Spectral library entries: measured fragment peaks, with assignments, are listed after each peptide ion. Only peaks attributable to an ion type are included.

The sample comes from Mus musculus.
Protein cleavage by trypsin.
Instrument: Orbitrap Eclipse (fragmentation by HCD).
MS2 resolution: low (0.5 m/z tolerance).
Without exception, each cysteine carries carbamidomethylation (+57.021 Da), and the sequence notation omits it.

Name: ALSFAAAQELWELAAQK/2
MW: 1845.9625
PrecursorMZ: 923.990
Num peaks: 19
185.13 56 b2
254.13 55 b3-H2O
272.19 43 b3
275.15 32 y2
346.23 73 y3
391.16 23 a4
400.31 25 y4-NH3
417.24 72 y4
462.38 27 a5
472.32 43 b5-H2O
490.25 34 b5
530.33 66 y5
543.32 39 b6-H2O
561.41 26 b6
632.33 18 b7
659.40 58 y6
845.49 100 y7
889.56 20 b9
958.57 59 y8
Posterior probability: 99%

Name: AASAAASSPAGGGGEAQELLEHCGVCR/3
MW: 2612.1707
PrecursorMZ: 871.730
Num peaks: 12
230.07 5 b3
301.12 8 b4
354.18 11 b5-H2O
372.22 6 b5
443.16 4 b6
788.42 11 y6
858.01 4 y15^2
917.34 12 y7
950.39 3 y18^2
999.27 100 y19^2
1030.46 3 y8
1042.51 13 y20^2
Posterior probability: 99%

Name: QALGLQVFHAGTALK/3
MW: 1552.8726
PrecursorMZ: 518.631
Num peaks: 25
200.09 8 b2
260.21 9 y2
296.17 9 b3-NH3
349.35 14 y7^2
353.13 13 b4-NH3
422.66 7 y8^2
452.51 10 y13^3
466.23 4 b5-NH3
472.38 11 y9^2
489.23 14 y5
512.85 100 prec-H2O^3
536.47 26 y10^2
560.45 15 y6
593.24 23 b6-H2O or y11^2
621.54 64 y12^2
639.03 11 b13-H2O^2
678.19 28 y13^2
695.40 6 b14-H2O^2
697.38 18 y7
713.36 4 y14^2
844.43 19 y8
845.41 7 y8 M+1
943.54 11 y9
944.54 5 y9 M+1
1071.68 5 y10
Posterior probability: 99%